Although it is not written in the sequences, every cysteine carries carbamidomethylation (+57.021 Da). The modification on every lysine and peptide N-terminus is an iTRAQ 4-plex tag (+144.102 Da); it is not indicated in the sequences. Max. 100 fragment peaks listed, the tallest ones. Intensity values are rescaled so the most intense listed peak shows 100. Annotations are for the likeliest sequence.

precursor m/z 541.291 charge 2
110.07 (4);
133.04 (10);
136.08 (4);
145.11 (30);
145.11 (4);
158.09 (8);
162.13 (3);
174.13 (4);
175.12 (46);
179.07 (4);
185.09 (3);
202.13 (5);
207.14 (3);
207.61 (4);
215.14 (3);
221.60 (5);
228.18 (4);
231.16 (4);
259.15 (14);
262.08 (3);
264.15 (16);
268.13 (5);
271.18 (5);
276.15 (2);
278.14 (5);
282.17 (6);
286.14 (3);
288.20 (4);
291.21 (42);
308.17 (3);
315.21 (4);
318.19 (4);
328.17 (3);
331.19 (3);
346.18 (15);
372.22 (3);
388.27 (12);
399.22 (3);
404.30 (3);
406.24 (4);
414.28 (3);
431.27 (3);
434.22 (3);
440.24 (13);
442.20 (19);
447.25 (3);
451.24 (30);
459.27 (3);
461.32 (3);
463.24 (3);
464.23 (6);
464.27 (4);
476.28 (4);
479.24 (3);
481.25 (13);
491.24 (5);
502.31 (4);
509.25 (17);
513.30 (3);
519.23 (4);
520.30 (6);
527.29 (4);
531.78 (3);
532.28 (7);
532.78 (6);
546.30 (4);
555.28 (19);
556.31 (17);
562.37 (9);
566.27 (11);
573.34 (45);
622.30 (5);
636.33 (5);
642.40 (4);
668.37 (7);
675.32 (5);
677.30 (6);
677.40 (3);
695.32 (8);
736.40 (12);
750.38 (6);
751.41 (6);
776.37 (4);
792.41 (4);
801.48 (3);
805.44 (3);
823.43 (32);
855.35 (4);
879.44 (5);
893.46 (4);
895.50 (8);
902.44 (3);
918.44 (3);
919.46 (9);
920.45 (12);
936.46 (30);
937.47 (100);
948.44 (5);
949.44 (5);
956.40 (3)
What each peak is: 136.08 immonium Y; 145.11 whole tag; 158.09 y1-17; 175.12 y1; 231.16 a1; 259.15 b1; 268.13 int(PST-18); 271.18 y2-17; 286.14 int(PST); 288.20 y2; 318.19 a2; 328.17 b2-18; 346.18 b2; 372.22 y3-17; 399.22 int(PSTL); 476.28 y4; 481.25 a3; 491.24 b3-18; 509.25 b3; 532.28 parent-18^2; 532.78 parent-17^2; 556.31 y5-17; 573.34 y5; 675.32 b5-18; 736.40 y6; 776.37 b6-18; 823.43 y7
Candidates, best first:
- NSYPSTLR: 99%
PTMs: only the fixed ones
Formula: C44[13C]3H76N13[15N]O15
Calculated mass: 1080.5686 Da
Matched intensity: 36%
Backbone bonds with an ion: 6 of 7
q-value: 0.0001
Neutral mass: 1080.567 Da

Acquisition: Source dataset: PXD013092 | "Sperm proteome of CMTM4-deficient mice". The sample under study is from Mus musculus. Experimental condition: material: sperm; itraq mix: Cmtm4 knockout and wild type. Digest: trypsin. MS used: Q Exactive.